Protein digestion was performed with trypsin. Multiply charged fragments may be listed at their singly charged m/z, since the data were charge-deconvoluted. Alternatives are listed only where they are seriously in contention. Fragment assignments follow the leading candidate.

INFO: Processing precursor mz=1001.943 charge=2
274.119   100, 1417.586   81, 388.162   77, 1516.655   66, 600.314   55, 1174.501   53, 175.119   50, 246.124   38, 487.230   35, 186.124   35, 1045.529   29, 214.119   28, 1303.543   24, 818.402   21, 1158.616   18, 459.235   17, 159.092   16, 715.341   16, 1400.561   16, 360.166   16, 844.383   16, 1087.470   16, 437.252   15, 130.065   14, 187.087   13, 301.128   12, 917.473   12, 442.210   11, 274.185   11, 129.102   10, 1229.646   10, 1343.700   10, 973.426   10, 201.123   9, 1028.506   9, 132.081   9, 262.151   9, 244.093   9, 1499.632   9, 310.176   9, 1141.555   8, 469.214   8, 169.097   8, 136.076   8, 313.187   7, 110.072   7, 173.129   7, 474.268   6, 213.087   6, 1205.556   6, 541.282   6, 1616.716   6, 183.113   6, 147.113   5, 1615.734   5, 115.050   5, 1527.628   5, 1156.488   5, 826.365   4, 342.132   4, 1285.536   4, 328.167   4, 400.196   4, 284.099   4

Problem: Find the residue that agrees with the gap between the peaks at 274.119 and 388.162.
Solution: The two peaks differ by 114.043; this matches asparagine (N), residue mass 114.043.

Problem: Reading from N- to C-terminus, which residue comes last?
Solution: Arginine (R)

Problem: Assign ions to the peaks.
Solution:
ion	m/z
b2	274.119
y11	1417.586
b3	388.162
y12	1516.655
y4	600.314
y9	1174.501
y1	175.119
a2	246.124
b4	487.230
internal NV-CO	186.124
internal NV	214.119
y10	1303.543
a4	459.235
immonium W	159.092
y5	715.341
y11-NH3	1400.561
a3	360.166
y6	844.383
y8	1087.470
y3	437.252
internal WN	301.128
y2	274.185
y7	973.426
internal NE	244.093
y12-NH3	1499.632
b4-H2O	469.214
immonium Y	136.076
internal NVV	313.187
y13	1615.734
y9-H2O	1156.488
y6-H2O	826.365
y10-H2O	1285.536
internal WNV	400.196

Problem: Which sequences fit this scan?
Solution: SWNVVNESNEEDYYVR
Confidence: 0.99
Close rivals: n/a

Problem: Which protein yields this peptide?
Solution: Uncharacterized protein LOC118276548 (LOC118276548, A0A9R0DF67, Spodoptera frugiperda), residues 218 to 233.

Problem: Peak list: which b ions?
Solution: b2, b3 and b4.